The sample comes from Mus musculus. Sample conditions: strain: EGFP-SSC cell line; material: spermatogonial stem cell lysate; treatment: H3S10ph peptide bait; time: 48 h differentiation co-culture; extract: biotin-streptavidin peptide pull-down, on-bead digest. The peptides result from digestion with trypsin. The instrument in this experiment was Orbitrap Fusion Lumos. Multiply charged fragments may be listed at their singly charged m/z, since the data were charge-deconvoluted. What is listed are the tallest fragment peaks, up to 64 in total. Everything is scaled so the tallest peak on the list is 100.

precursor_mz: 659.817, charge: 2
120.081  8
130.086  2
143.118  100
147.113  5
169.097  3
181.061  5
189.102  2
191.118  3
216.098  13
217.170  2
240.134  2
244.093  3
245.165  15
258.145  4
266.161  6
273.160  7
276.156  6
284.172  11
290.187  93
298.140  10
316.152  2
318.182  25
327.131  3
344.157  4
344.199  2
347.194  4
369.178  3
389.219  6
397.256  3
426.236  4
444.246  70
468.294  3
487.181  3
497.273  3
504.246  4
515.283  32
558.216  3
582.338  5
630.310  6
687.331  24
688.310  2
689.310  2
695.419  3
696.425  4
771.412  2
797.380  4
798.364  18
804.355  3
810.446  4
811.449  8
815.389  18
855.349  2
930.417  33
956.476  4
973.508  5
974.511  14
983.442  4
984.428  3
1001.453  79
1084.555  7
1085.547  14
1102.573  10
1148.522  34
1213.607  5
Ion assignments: y1 at 147.113 | y2 at 276.156 | y3 at 347.194 | y4 at 444.246 | y5 at 515.283 | y6 at 630.310 | y7 at 687.331 | y8 at 815.389 | y9 at 930.417 | y10 at 1001.453 | y11 at 1148.522 | b2 at 318.182 | b3 at 389.219 | b4 at 504.246 | b7 at 804.355 | y1-17 at 130.086 | y2-18 at 258.145 | y4-18 at 426.236 | y5-18 at 497.273 | y8-18 at 797.380 | y8-17 at 798.364 | y10-18 at 983.442 | y10-17 at 984.428 | a1 at 143.118 | a2 at 290.187 | int(AP) at 169.097 | int(DQ-28) at 216.098 | int(APA) at 240.134 | int(DQ) at 244.093 | int(PAE) at 298.140 | int(APAE) at 369.178 | Imm-F at 120.081
Suggested sequence: [Carbamidomethyl]-LFADQGDAPAEK 0.80 or something else 0.20
Observed mass: 1317.619 Da